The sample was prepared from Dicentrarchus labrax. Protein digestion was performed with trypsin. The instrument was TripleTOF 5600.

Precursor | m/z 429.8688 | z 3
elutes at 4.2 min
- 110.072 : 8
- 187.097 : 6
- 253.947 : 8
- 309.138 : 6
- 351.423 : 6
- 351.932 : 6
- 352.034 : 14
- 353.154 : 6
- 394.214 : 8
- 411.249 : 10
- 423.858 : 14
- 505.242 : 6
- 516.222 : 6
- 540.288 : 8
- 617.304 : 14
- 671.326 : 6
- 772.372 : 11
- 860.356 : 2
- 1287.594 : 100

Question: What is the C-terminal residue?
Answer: R, that is, arginine.

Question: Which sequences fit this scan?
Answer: HTNYTMEHVR - firm

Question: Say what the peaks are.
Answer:
* 1287.59 = parent
* 423.86 = parent-H2O 3+
* 772.37 = y6
* 411.25 = y3
* 110.07 = Imm-H
* 394.21 = y3-NH3
* 540.29 = y4
* 309.14 = b5 2+
* 353.15 = b3
* 516.22 = b4
* 671.33 = y5

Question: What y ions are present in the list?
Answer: y3, y4, y5 and y6.

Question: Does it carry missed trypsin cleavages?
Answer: No, none.

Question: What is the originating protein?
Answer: Alpha-actinin-3 (A0A8C4FFA3), residues 693 to 702; number of other genes with the same peptide: 9.